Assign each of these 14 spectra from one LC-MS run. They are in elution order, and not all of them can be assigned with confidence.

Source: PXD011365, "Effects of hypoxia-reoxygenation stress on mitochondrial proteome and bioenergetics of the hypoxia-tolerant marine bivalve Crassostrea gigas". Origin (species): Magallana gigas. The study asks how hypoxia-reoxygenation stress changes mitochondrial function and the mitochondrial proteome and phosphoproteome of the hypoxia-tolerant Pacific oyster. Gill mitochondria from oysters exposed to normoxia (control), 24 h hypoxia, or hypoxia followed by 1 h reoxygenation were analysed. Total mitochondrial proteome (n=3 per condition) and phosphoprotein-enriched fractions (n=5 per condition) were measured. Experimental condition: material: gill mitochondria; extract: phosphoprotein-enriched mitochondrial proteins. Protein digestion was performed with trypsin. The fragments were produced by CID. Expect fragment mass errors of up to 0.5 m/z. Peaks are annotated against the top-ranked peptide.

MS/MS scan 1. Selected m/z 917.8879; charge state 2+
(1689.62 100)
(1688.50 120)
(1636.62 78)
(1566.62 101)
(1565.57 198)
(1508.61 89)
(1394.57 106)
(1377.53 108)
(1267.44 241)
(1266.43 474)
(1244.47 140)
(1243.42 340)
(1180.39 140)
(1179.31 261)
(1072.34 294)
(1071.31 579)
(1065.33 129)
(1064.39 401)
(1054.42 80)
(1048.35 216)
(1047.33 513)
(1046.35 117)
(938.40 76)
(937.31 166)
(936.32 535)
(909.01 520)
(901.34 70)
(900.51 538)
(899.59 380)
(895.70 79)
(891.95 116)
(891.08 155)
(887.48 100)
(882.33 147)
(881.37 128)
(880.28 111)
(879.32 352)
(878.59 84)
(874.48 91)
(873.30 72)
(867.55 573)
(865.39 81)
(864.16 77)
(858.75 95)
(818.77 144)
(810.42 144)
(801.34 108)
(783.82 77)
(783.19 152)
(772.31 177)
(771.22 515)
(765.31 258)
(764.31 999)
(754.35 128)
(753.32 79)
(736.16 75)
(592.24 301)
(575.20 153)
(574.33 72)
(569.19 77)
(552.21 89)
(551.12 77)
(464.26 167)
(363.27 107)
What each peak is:
363.27  y3
464.26  y4
592.24  y5
764.31  y7
879.32  y8
936.32  y9
1064.39  y10
1179.31  y11
1266.43  y12
1394.57  y13
1508.61  y14
1565.57  y15
783.19  y15++
1636.62  y16
818.77  y16++
867.55  y17++
569.19  b6
771.22  b8
1071.31  b11
1243.42  b13
1688.50  b17
574.33  y5-H2O
575.20  y5-NH3
1046.35  y10-H2O
1047.33  y10-NH3
1377.53  y13-NH3
551.12  b6-H2O
552.21  b6-NH3
753.32  b8-H2O
754.35  b8-NH3
881.37  b9-H2O
882.33  b9-NH3
1054.42  b11-NH3
909.01  prec-H2O++
765.31  y7 iso1
772.31  b8 iso1
880.28  y8 iso1
937.31  y9 iso1
1048.35  y10-NH3 iso1
1065.33  y10 iso1
1072.34  b11 iso1
1180.39  y11 iso1
1244.47  b13 iso1
1267.44  y12 iso1
1566.62  y15 iso1
1689.62  b17 iso1
Leading candidate: TPAGNQSDQGN[+0.9840]GDQTTDK (99%)

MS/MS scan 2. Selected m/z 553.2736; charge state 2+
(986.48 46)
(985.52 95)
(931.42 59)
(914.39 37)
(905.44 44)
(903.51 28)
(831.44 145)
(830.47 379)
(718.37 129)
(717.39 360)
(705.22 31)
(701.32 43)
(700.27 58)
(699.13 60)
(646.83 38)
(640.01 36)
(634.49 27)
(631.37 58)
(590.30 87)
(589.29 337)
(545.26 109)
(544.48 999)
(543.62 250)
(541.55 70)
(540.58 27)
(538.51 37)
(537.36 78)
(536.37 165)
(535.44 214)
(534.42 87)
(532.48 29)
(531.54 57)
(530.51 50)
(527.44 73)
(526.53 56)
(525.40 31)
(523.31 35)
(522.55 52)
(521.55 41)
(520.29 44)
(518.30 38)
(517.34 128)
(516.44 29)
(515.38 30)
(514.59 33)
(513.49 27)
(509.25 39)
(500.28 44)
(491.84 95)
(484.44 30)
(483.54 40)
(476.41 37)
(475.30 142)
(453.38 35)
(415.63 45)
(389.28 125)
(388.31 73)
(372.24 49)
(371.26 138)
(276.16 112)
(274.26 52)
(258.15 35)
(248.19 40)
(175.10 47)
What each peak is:
175.10  y1
274.26  y2
388.31  y3
475.30  y4
589.29  y5
717.39  y6
830.47  y7
276.16  b2
389.28  b3
517.34  b4
631.37  b5
718.37  b6
931.42  b8
258.15  b2-H2O
500.28  b4-NH3
914.39  b8-NH3
248.19  a2
903.51  a8
371.26  y3-NH3 or b3-H2O
544.48  prec-H2O++
476.41  y4 iso1
518.30  b4 iso1
590.30  y5 iso1
831.44  y7 iso1
Leading candidate: C[+71.0371]TLQNSNVR (65%)

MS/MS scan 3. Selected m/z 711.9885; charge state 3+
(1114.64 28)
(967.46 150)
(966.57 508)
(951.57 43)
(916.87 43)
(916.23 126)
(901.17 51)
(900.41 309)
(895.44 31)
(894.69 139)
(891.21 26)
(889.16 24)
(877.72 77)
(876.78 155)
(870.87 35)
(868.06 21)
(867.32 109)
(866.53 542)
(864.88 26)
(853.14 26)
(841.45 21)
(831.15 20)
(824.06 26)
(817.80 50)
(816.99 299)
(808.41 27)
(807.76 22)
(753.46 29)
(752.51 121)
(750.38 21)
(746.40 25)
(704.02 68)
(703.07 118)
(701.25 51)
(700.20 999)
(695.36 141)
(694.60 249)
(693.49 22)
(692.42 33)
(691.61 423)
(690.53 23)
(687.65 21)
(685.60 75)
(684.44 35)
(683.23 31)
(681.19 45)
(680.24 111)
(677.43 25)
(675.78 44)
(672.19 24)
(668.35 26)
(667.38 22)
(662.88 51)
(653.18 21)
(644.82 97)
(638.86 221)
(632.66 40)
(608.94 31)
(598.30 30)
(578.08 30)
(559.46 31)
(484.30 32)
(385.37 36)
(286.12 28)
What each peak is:
559.46  y10++
608.94  y11++
694.60  y13++
752.51  y14++
816.99  y15++
866.53  y16++
916.23  y17++
966.57  y18++
644.82  y18+++
638.86  y18-H2O+++
286.12  b3-H2O
484.30  b5-H2O
900.41  b9-H2O
Leading candidate: TTTVVEN[+0.9840]GDVSHESQESSAR (98%)

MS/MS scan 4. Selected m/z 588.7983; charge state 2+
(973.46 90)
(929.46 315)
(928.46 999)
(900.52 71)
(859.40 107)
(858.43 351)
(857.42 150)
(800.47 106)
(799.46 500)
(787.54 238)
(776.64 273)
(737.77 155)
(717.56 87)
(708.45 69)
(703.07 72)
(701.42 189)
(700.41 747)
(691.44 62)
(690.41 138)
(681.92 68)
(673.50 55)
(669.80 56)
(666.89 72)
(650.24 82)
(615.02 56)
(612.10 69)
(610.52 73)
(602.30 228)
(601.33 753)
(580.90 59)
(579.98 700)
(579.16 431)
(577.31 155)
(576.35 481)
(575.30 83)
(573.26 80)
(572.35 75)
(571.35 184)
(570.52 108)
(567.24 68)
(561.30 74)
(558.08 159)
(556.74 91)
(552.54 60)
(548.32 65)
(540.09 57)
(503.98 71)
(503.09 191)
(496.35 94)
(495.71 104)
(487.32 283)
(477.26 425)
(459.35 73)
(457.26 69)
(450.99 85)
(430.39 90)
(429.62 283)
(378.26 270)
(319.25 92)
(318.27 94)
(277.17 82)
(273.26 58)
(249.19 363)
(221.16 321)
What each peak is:
487.32  y5
601.33  y6
700.41  y7
799.46  y8
928.46  y9
249.19  b2
378.26  b3
477.26  b4
576.35  b5
690.41  b6
787.54  b7
858.43  b8
973.46  b9
459.35  b4-H2O
673.50  b6-NH3
221.16  a2
548.32  a5
579.98  prec-H2O++
577.31  b5 iso1
602.30  y6 iso1
691.44  b6 iso1
701.42  y7 iso1
800.47  y8 iso1
859.40  b8 iso1
929.46  y9 iso1
Leading candidate: TFEVVNPAN[+0.9840]GK (85%)

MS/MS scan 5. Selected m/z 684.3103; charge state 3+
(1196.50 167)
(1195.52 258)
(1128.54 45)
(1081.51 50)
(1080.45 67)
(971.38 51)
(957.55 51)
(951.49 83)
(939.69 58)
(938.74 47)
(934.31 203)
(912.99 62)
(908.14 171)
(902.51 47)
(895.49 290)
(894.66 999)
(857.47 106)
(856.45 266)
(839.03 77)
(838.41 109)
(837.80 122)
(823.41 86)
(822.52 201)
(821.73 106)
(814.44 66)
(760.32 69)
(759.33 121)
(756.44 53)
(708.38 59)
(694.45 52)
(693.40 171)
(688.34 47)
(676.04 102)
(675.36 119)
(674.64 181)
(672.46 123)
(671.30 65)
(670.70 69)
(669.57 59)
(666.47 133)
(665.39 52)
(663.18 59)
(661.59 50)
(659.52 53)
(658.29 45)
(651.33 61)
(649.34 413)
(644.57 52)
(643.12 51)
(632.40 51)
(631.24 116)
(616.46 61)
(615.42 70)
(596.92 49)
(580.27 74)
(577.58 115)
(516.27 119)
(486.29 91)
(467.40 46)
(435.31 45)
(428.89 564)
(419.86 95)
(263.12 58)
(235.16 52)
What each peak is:
516.27  y4
631.24  y5
688.34  y6
759.33  y7
856.45  y8
428.89  y8++
971.38  y9
486.29  y9++
615.42  y11++
908.14  y16++
957.55  y17++
580.27  b5
693.40  b6
822.52  b7
951.49  b8
1080.45  b9
1195.52  b10
838.41  y8-H2O
675.36  b6-H2O
665.39  a6
632.40  y5 iso1
694.45  b6 iso1
760.32  y7 iso1
823.41  b7 iso1
857.47  y8 iso1
1081.51  b9 iso1
1196.50  b10 iso1
Leading candidate: HVDDLIEEEDPAGN[+0.9840]GFHR (98%)

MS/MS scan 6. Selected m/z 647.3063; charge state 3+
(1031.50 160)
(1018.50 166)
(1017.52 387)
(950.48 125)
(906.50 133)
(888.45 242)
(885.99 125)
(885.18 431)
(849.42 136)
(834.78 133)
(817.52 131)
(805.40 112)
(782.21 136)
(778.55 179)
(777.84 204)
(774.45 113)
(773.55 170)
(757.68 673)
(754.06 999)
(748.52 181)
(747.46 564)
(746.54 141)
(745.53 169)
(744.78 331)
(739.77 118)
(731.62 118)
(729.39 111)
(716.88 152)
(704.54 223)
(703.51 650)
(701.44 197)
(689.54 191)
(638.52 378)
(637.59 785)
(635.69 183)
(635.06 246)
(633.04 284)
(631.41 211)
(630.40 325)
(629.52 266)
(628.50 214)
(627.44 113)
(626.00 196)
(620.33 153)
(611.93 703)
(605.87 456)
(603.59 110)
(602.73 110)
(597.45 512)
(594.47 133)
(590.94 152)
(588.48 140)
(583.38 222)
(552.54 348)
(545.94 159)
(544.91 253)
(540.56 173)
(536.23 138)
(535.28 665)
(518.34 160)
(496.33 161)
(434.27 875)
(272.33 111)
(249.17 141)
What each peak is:
434.27  y4
535.28  y5
747.46  y7
849.42  b7
906.50  b8
597.45  b10++
703.51  b12++
754.06  b13++
729.39  y7-H2O
588.48  b10-H2O++
249.17  a2
536.23  y5 iso1
748.52  y7 iso1
Leading candidate: FEKDDDVGC[+71.0371]IVLTGSDR (90%)

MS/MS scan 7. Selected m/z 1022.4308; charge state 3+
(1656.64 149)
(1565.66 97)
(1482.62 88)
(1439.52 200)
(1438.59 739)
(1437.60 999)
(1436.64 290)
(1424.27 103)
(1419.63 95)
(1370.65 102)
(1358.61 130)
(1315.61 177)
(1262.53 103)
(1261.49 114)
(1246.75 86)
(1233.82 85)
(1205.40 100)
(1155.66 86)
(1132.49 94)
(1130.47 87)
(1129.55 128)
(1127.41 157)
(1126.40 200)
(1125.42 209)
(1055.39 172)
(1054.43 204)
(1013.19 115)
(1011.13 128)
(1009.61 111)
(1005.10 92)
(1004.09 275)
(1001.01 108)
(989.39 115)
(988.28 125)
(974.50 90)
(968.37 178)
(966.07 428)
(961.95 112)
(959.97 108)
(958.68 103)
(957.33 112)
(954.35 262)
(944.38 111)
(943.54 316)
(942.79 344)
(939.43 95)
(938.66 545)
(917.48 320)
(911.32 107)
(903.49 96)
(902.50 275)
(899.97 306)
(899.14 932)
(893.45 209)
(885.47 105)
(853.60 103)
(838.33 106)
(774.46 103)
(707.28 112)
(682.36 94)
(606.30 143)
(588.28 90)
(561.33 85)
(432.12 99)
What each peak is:
682.36  y6
943.54  y8
1129.55  y10
1358.61  y12
1246.75  y22++
917.48  b8
1261.49  b11
911.32  b16++
968.37  b17++
774.46  a7
944.38  y8 iso1
1130.47  y10 iso1
1262.53  b11 iso1
Leading candidate: GEQEETKDDNDSKDDNDSVNFFSSVDK at M+1 (90%)

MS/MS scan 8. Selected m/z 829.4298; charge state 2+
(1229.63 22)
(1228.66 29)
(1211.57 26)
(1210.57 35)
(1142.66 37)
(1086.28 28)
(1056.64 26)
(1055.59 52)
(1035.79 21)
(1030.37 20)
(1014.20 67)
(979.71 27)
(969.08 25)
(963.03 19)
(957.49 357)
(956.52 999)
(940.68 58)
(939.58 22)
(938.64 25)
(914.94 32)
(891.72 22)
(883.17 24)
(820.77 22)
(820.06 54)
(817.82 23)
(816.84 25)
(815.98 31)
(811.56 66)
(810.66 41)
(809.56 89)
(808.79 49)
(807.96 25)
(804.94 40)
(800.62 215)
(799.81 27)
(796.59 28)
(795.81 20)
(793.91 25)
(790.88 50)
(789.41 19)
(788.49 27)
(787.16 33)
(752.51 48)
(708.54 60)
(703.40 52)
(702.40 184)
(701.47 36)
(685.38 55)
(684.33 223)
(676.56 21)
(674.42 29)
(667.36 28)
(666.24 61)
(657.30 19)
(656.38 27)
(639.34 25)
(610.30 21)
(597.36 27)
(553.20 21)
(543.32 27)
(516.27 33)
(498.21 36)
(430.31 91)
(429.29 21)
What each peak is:
430.31  y4
543.32  y5
701.47  y7
788.49  y8
956.52  y10
1055.59  y11
1142.66  y12
429.29  b3
516.27  b4
702.40  b6
1228.66  b12
498.21  b4-H2O
684.33  b6-H2O
1210.57  b12-H2O
674.42  a6
703.40  b6 iso1
1056.64  y11 iso1
Leading candidate: LEWSSVPASGTLPSAR (99%)

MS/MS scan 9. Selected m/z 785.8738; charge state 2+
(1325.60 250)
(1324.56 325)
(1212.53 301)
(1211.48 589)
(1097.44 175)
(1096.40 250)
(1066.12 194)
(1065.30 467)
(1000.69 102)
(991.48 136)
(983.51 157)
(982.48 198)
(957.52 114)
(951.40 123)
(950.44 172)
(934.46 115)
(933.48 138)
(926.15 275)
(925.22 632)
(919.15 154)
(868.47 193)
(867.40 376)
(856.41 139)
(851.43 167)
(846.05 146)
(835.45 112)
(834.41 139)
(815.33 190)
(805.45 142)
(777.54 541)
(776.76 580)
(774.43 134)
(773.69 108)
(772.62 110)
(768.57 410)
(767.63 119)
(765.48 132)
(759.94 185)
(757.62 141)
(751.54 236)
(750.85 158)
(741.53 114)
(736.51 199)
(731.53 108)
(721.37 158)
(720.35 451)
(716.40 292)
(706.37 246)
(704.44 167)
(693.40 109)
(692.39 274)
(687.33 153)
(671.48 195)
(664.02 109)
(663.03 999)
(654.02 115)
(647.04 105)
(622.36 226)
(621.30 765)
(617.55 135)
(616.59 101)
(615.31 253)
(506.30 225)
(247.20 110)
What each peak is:
506.30  y5
621.30  y6
720.35  y7
867.40  y8
982.48  y9
1096.40  y10
1211.48  y11
1324.56  y12
663.03  y12++
736.51  y13++
247.20  b2
704.44  b6
851.43  b7
950.44  b8
687.33  b6-NH3
834.41  b7-NH3
933.48  b8-NH3
776.76  prec-H2O++
622.36  y6 iso1
721.37  y7 iso1
868.47  y8 iso1
951.40  b8 iso1
983.51  y9 iso1
1097.44  y10 iso1
1212.53  y11 iso1
1325.60  y12 iso1
Leading candidate: VFIN[+0.9840]NDFVDSQSGK (70%); VFINN[+0.9840]DFVDSQSGK (25%)
The doubt is over which residue is modified.

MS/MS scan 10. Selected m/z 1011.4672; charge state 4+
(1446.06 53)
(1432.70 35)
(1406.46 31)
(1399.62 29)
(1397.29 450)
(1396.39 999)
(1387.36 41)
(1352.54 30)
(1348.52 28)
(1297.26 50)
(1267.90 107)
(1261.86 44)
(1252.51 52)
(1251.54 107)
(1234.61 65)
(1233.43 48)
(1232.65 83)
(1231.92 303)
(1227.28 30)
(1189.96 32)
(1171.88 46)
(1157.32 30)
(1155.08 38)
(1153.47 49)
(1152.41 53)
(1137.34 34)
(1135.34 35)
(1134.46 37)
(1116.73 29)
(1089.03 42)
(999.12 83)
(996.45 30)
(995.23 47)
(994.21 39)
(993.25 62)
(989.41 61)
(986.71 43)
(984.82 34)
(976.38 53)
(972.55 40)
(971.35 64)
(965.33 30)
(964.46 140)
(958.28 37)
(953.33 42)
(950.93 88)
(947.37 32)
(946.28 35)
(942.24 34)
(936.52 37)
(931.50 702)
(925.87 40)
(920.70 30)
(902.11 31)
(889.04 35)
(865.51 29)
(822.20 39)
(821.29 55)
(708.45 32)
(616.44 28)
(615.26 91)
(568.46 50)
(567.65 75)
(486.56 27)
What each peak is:
1231.92  y21++
1297.26  y22++
1396.39  y24++
931.50  y24+++
964.46  y25+++
989.41  b10
1152.41  b11
1251.54  b12
1348.52  b13
1134.46  b11-H2O
1153.47  b11 iso1
1252.51  b12 iso1
Leading candidate: QNPDGTFGATYVPTMPGEYTVEVTHC[+57.0215]DKPLEESPFK at M+1 (90%)

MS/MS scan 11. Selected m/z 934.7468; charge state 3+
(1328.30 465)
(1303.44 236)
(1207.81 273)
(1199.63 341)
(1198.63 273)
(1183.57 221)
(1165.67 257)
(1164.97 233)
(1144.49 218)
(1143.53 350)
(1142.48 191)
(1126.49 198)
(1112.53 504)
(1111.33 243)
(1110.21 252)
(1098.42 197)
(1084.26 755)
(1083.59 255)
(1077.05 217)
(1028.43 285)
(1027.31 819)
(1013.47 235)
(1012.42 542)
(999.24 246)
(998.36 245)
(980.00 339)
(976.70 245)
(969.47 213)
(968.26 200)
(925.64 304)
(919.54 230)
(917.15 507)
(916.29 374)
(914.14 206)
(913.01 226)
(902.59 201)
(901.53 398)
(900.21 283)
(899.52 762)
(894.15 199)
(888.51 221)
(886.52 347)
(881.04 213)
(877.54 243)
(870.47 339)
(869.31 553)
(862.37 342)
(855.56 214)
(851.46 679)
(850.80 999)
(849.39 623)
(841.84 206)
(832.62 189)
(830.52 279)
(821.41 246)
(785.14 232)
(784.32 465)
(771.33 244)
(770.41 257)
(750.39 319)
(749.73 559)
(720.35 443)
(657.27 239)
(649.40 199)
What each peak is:
649.40  y5
720.35  y6
849.39  y7
1012.42  y8
1143.53  y9
1303.44  y10
830.52  y13++
1142.48  b10
749.73  b13++
1077.05  b18++
1198.63  b20++
1328.30  b22++
1126.49  y9-NH3
886.52  b15-H2O++
1013.47  y8 iso1
1144.49  y9 iso1
Leading candidate: VPTIDEC[+57.0215]LVDDQLC[+57.0215]MYEANEQMK at M+1 (90%)

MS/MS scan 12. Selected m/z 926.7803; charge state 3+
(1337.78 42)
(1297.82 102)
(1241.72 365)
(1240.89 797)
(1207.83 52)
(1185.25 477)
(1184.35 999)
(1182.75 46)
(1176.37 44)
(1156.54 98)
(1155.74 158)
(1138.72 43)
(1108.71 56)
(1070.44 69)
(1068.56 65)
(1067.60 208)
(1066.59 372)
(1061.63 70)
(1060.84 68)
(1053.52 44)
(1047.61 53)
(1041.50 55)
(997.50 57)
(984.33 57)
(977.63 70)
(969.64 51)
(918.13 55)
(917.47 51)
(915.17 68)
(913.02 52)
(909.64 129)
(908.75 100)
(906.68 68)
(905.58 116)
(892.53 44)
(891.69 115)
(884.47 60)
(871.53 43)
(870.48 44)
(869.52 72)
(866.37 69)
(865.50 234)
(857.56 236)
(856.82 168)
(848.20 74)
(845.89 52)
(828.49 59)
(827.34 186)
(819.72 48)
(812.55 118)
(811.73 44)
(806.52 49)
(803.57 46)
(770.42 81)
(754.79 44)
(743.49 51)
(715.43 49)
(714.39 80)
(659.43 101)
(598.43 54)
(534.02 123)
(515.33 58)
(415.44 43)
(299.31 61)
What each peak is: no ion series assigned
Leading candidate: no confident match

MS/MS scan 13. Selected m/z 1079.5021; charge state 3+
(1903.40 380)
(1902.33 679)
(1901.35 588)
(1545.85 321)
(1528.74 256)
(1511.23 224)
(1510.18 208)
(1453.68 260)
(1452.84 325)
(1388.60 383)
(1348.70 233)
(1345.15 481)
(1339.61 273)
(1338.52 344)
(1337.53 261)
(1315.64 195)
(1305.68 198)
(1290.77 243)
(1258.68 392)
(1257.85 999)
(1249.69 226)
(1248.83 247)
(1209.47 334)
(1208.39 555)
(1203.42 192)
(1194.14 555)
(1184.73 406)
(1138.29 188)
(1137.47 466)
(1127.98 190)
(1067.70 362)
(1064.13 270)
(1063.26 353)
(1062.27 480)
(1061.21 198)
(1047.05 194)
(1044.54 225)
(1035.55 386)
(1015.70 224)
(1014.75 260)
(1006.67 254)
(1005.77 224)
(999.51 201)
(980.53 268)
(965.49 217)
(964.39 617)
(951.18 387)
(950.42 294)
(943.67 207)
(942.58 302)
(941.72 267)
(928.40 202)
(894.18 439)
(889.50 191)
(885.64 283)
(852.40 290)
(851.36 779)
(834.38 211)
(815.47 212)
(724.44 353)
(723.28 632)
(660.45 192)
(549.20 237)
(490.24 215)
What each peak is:
549.20  y5
723.28  y6
851.36  y7
964.39  y8
1208.39  y10
1337.53  y11
1044.54  b9
1528.74  b13
894.18  b15++
950.42  b16++
1137.47  b19++
1257.85  b21++
1388.60  b23++
1452.84  b24++
1510.18  b25++
1545.85  b26++
834.38  y7-NH3
941.72  b16-H2O++
1127.98  b19-H2O++
1184.73  b20-H2O++
1248.83  b21-H2O++
724.44  y6 iso1
852.40  y7 iso1
965.49  y8 iso1
1209.47  y10 iso1
Leading candidate: TLESQVEEQRNTIEELEDELQC[+71.0371]SEDAK (90%)

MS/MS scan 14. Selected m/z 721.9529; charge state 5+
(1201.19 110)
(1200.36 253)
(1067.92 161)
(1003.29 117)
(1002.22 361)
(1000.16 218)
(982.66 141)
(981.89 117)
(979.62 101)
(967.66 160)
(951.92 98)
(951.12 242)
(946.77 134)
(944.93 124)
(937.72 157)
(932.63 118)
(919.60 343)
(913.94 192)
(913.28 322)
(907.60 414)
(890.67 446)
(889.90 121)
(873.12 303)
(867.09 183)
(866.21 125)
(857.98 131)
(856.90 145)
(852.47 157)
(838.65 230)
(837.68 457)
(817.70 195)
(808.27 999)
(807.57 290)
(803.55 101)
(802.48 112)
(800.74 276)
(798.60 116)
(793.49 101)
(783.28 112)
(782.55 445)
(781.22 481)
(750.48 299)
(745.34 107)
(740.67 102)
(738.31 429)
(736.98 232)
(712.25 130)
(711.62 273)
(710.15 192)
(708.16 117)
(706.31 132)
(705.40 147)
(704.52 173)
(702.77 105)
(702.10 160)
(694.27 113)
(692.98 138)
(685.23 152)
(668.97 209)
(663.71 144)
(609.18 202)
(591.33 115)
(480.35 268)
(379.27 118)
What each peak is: no ion series assigned
Leading candidate: no peptide assigned